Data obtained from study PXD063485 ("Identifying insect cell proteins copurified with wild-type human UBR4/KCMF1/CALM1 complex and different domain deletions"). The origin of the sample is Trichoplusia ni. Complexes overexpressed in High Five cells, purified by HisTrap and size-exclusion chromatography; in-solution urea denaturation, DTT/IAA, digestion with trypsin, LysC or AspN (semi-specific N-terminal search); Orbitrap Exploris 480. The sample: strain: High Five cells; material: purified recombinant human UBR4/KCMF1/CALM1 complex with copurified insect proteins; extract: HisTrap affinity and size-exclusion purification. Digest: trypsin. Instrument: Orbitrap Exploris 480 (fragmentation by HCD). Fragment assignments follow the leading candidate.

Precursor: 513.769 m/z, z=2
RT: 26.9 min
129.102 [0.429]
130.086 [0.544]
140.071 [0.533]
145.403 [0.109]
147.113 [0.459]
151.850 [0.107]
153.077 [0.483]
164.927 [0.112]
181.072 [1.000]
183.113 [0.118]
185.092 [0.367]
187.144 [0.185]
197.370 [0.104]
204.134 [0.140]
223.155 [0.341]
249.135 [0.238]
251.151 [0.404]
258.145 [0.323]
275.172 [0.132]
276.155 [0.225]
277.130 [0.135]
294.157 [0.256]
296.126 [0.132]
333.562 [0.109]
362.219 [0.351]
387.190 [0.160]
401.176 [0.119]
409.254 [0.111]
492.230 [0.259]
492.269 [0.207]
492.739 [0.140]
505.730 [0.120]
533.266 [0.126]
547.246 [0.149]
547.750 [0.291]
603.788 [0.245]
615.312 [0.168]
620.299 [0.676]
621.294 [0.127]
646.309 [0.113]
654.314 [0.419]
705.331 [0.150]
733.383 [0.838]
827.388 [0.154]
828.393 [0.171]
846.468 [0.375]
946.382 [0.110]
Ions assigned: 147.113 (y1 +K), 204.134 (y2 +G), 275.172 (y3 +A), 533.266 (y6 +GSN), 620.299 (y7 +S), 733.383 (y8 +I), 846.468 (y9 +I), 181.072 (b1 +[+43.0058]-H), 294.157 (b2 +I), 129.102 (y1-18), 130.086 (y1-17), 258.145 (y3-17), 153.077 (a1)
Rank 1: [+43.0058]-HIISGSNAGK
ID confidence: 0.90
Modifications: carbamylation on the N-terminus
Calculated monoisotopic mass: 1025.5254 Da
Bonds covered: 7 of 9
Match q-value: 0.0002
Protein match: WD repeat-containing protein 61 isoform X1 (LOC113503531, A0A7E5WMJ8)
Location: 144-153
Precursor neutral mass: 1025.523 Da